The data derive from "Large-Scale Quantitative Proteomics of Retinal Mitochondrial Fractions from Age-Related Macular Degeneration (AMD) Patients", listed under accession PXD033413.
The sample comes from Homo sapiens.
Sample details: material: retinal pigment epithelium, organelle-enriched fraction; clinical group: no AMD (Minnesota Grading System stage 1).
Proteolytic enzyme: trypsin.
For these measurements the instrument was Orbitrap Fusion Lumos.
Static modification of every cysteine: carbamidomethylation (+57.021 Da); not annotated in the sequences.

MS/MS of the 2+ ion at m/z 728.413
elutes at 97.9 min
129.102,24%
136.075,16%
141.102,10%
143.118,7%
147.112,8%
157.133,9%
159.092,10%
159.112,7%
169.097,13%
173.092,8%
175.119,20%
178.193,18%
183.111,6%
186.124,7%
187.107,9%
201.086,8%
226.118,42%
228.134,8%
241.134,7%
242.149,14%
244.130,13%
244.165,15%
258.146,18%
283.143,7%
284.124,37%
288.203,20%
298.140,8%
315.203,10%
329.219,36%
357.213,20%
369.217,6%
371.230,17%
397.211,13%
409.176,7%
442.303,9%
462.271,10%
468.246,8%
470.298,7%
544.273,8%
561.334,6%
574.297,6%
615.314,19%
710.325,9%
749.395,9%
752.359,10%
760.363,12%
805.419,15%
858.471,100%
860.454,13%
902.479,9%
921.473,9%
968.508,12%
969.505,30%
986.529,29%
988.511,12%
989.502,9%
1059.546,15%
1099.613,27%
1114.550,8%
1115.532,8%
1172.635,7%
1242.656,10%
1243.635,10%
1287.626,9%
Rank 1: VSGLIQPAEVFAPK
Reliability: 99%
Theoretical neutral mass: 1454.8133 Da; Matched intensity: 54%; Taxon: Homo sapiens
Identified fragments: 129.102 [y(1)-H2O] | 147.112 [y(1)] | 159.112 [a(2)] | 169.097 [b(2)-H2O] | 187.107 [b(2)] | 226.118 [b(3)-H2O] | 244.130 [b(3)] | 244.165 [y(2)] | 258.146 [internal SGL] | 298.140 [internal PAE] | 315.203 [y(3)] | 329.219 [a(4)] | 357.213 [b(4)] | 371.230 [internal SGLI] | 397.211 [internal PAEV] | 442.303 [a(5)] | 462.271 [y(4)] | 470.298 [b(5)] | 544.273 [internal PAEVF] | 561.334 [y(5)] | 615.314 [internal PAEVFA] | 858.471 [y(8)] | 969.505 [y(9)-NH3] | 986.529 [y(9)] | 1099.613 [y(10)]